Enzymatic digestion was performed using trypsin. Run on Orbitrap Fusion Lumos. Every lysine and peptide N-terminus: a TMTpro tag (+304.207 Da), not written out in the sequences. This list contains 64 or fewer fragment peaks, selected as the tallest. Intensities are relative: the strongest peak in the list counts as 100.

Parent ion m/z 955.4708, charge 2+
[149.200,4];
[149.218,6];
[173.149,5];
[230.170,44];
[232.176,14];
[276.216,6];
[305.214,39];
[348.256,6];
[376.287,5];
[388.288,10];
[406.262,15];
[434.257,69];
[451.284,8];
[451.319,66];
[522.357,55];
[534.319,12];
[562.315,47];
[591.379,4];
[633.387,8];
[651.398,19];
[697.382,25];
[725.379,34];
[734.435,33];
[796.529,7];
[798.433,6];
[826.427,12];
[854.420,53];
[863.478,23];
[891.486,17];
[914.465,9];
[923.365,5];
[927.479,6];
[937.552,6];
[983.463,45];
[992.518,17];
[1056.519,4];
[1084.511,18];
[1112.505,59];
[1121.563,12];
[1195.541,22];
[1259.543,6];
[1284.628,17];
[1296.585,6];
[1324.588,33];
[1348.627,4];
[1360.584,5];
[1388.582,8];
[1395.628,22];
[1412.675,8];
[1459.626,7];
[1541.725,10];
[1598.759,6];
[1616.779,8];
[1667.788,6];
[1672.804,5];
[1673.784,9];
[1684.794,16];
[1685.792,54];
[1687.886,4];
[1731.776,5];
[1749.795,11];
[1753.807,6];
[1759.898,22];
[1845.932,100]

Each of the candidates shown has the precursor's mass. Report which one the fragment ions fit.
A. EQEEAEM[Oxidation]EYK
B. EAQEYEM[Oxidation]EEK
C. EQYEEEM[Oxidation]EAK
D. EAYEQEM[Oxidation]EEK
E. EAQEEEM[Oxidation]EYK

EQYEEEM[Oxidation]EAK, choice C. Matched fragment ions of the b and y series: 5 for A, 3 for B, 16 for C, 3 for D and 3 for E.

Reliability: very high
What each peak is:
ion	m/z
y1	451.319
y2	522.357
y3	651.398
y4	798.433
y5	927.479
y6	1056.519
y8	1348.627
b1	434.257
b2	562.315
b3	725.379
b4	854.420
b5	983.463
b6	1112.505
b7	1259.543
b8	1388.582
b9	1459.626
y3-H2O	633.387
y4-CH4SO	734.435
y5-CH4SO	863.478
y6-CH4SO	992.518
y7-CH4SO	1121.563
y8-CH4SO	1284.628
b7-CH4SO	1195.541
b8-CH4SO	1324.588
b9-CH4SO	1395.628
a1	406.262
a2	534.319
a3	697.382
a4	826.427
a6	1084.511
a8	1360.584
cleaved tag	305.214